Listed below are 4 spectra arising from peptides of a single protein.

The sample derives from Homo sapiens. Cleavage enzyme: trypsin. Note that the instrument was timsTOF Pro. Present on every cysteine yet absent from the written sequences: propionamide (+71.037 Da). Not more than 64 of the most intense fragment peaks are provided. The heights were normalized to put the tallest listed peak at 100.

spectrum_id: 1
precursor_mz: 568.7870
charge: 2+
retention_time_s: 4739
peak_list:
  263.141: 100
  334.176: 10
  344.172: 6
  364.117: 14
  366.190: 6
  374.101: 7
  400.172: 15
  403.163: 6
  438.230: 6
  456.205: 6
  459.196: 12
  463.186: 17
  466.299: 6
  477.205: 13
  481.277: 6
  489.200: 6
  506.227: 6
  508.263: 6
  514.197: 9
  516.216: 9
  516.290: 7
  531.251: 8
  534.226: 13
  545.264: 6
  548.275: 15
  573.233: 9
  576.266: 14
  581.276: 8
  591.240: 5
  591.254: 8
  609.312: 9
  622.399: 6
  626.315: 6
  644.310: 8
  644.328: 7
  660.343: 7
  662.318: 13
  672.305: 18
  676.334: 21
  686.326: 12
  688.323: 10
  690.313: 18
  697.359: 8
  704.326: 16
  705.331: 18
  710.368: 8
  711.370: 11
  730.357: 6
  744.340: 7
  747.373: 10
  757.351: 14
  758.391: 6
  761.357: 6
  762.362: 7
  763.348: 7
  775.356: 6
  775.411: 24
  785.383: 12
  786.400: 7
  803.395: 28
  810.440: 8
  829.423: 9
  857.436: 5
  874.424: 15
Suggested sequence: VSM(ox)ELGGLAPF
ID confidence: 0.99
Alternative assignments: none in contention
Ions assigned:
y2 263.141
y3 334.176
SM(ox)E internal 364.117
b4 463.186
SM(ox)EL internal 477.205
a5 548.275
b5 576.266
b7-CH4SO 626.315
a7 662.318
b7-H2O 672.305
b7 690.313
b8-H2O 785.383
b8 803.395
b9-CH4SO 810.440
b9 874.424

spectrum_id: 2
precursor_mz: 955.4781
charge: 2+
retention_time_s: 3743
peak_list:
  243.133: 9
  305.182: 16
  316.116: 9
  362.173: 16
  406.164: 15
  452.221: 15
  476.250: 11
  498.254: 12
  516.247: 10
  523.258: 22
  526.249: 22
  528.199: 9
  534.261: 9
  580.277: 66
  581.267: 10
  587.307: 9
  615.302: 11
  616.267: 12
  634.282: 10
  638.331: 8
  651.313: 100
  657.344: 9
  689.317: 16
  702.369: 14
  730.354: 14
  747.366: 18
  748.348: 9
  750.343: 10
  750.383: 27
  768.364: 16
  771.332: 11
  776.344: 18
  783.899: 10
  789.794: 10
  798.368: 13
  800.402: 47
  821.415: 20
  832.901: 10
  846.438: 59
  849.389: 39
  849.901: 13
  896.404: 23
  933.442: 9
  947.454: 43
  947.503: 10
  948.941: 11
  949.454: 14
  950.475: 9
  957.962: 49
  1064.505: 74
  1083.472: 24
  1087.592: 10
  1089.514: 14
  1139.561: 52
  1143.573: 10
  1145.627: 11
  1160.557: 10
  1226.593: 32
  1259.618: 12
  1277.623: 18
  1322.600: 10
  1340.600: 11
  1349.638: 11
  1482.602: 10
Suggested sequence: IVFDSANVDQAVAGAM(ox)ASK
ID confidence: 0.99
Alternative assignments: none in contention
Ions assigned:
y3 305.182
VFD internal 362.173
y4 452.221
y5 523.258
y6 580.277
y7-NH3 634.282
y7 651.313
b7 747.366
y8 750.383
y9 821.415
b8 846.438
y17(2+) 849.389
y11 1064.505
b10 1089.514
b11 1160.557
b12 1259.618
y13 1277.623

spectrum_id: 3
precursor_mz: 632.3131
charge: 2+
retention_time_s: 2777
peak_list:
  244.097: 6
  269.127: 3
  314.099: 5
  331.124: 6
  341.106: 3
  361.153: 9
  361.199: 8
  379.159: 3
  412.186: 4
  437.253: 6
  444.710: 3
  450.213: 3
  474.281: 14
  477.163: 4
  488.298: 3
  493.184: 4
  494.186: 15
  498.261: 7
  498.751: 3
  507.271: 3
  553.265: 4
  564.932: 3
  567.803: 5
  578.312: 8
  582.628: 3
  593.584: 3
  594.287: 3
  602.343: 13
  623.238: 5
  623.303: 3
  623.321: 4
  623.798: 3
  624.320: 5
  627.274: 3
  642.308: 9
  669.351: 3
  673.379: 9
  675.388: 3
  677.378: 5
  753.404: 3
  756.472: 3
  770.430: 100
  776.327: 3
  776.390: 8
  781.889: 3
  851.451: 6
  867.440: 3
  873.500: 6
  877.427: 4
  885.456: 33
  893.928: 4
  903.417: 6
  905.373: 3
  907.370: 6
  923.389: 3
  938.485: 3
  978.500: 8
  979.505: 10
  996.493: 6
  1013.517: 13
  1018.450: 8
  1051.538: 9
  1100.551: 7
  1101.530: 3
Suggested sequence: YSQDPAQIWR
ID confidence: 0.99
Alternative assignments: none in contention
Ions assigned:
SQD internal 331.124
b3-H2O 361.153
y2 361.199
b3 379.159
QDPA internal 412.186
y3 474.281
b4-NH3 477.163
b4 494.186
y8-H2O(2+) 498.261
y8-NH3(2+) 498.751
y4 602.343
parent-H2O(2+) 623.303
parent-NH3(2+) 623.798
y5 673.379
y6-NH3 753.404
y6 770.430
y7-H2O 867.440
y7 885.456
b8 903.417
y8-NH3 996.493
y8 1013.517
y9 1100.551

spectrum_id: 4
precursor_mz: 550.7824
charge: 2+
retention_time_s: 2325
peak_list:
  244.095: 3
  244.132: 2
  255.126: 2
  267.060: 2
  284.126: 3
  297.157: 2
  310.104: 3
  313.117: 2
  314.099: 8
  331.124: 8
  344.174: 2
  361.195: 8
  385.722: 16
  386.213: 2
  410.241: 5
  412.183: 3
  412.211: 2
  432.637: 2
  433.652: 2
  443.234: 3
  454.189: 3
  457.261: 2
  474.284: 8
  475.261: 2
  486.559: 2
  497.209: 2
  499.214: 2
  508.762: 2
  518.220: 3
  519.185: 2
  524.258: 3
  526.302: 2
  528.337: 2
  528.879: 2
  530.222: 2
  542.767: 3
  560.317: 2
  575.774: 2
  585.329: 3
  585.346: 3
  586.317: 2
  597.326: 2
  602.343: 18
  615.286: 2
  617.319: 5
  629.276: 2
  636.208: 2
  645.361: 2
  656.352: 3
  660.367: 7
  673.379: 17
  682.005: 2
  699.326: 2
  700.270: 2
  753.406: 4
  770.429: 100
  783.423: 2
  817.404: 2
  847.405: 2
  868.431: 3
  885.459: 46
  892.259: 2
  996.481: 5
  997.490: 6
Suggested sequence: SQDPAQIWR
ID confidence: 0.99
Alternative assignments: none in contention
Ions assigned:
QD internal 244.095
DPA internal 284.126
PAQ internal 297.157
b3-H2O 313.117
b3-NH3 314.099
b3 331.124
y2-NH3 344.174
y2 361.195
y6(2+) 385.722
PAQI internal 410.241
QDPA internal 412.183
y7(2+) 443.234
y3-NH3 457.261
y3 474.284
b5 499.214
y4 602.343
y5-NH3 656.352
y5 673.379
y6-NH3 753.406
y6 770.429
y7-NH3 868.431
y7 885.459
y8-NH3 996.481

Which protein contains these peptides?
Succinate-semialdehyde dehydrogenase, mitochondrial (ALDH5A1, P51649).

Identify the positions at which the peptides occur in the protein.
VSMELGGLAPF (303-313), IVFDSANVDQAVAGAMASK (314-332), YSQDPAQIWR (471-480), SQDPAQIWR (472-480).

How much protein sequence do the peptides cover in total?
Coverage: 40 of 535 residues, 7%.